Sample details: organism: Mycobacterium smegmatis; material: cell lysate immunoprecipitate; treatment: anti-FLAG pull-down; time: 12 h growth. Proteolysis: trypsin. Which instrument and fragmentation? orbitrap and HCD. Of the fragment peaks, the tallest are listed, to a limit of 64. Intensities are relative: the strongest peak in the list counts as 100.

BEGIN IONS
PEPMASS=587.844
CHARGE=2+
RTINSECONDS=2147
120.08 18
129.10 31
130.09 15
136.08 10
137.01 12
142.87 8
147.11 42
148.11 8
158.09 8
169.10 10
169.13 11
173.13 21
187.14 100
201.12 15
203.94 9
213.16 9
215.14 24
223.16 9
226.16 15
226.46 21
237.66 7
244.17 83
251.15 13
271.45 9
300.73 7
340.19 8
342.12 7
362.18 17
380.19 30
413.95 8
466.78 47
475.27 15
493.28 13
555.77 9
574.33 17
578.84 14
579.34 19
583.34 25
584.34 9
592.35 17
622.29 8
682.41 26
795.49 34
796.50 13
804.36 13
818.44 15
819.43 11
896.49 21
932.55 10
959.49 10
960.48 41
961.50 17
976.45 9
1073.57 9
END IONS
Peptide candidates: {"EIHIVPELPK": "99%"}
Modifications: none; Calculated monoisotopic mass: 1173.6758 Da; Bonds covered: 7 of 9; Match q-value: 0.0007; Residues the ladder does not order: E1-I2, P6-E7
Annotation:
y1-H2O 129.10
y1-NH3 130.09
y1 147.11
y1 13C 148.11
int. IV 213.16
a2 215.14
int. IH-CO 223.16
y2-H2O 226.16
y2 244.17
int. IH 251.15
int. PEL 340.19
b3-H2O 362.18
b3 380.19
y8(2+) 466.78
b4-H2O 475.27
b4 493.28
b5-H2O 574.33
p-H2O(2+) 578.84
p-NH3(2+) 579.34
y5 583.34
b5 592.35
y6 682.41
y7 795.49
b7 818.44
y8 932.55